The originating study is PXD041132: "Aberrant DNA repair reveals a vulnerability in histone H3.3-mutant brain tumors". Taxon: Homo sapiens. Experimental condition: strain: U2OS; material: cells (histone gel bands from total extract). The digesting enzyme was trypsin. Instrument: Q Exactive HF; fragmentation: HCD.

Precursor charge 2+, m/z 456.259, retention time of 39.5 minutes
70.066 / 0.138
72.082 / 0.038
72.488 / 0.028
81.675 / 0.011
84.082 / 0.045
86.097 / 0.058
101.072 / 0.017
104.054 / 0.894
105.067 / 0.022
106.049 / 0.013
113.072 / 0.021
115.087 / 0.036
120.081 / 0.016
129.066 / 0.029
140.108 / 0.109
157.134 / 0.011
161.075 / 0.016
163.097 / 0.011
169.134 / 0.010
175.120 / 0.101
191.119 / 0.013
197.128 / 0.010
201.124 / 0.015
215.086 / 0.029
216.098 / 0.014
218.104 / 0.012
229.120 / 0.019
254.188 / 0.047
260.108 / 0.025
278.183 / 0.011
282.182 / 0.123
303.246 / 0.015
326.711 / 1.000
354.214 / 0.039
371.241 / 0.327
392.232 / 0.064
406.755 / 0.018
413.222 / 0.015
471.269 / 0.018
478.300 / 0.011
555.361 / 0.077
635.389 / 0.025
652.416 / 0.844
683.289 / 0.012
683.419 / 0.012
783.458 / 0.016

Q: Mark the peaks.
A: y1 (175.12), y3 (371.24), y4 (555.36), y4^2 (278.18), y5 (652.42), y5^2 (326.71), y6 (783.46), y6^2 (392.23), b2 (129.07), b3 (260.11), y3-NH3 (354.21), y5-NH3 (635.39), a2 (101.07), int PV-CO (169.13), int PV (197.13), int PK(prop)-CO (254.19), int PK(prop) (282.18), int MPK(prop) (413.22), int PK(prop)PV (478.30), imm P (70.07), imm V (72.08), imm M (104.05)

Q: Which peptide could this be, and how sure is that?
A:
1. AGMPK(prop)PVR (very likely)

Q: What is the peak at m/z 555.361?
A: The peak at m/z 555.361 is the ion y4, which here means the last 4 residues (KPVR), charge 1+.

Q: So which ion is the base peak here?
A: What appears at m/z 326.711 is y5^2, namely the last 5 residues (PKPVR), charge 2+.

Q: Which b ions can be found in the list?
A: b2 and b3.